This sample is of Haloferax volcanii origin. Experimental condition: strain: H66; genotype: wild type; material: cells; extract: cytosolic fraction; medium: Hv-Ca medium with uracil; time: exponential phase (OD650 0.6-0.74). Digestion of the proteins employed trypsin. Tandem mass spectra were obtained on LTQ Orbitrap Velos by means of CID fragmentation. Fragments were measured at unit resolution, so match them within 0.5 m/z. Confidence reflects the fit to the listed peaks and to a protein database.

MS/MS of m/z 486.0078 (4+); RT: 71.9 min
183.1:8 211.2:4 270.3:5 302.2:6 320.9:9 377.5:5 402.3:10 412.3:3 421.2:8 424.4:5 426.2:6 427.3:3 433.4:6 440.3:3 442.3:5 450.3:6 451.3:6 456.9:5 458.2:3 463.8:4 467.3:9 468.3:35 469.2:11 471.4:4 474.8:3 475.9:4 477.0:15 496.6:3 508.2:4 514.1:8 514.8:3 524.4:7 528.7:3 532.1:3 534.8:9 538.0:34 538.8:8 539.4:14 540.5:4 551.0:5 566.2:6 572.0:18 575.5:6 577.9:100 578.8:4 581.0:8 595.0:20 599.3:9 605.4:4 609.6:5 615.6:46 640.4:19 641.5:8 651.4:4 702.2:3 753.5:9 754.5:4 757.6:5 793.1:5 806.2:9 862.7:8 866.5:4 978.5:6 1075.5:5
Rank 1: PIEDRDDAYLITHALAK
Match confidence: 0.99
Next best: none found
Modified residues: none; Precursor error: +0.9 ppm; Intensity explained: 59%; Backbone bonds with an ion: 12 of 16; Source protein: Uracil phosphoribosyltransferase (upp, A0A558GEF9); Location: 2-18; Protein's organism: Haloferax volcanii; Precursor neutral mass: 1940.002 Da
Peaks accounted for:
183.1	a2+
211.2	b2+
320.9	y6++
402.3	y4+
421.2	b7++
456.9	b8++
514.1	b13+++
534.8	y14+++
538.0	b14+++ or b9++
539.4	y5+
540.5	y5+ iso1
551.0	y10++
577.9	y15+++
595.0	b10++
599.3	b16+++ or y11-H2O++
615.6	y16+++
640.4	y6+
641.5	y6+ iso1
651.4	b11++
753.5	y7+
754.5	y7+ iso1
806.2	b14++
862.7	b15++
866.5	y8+
1075.5	b9+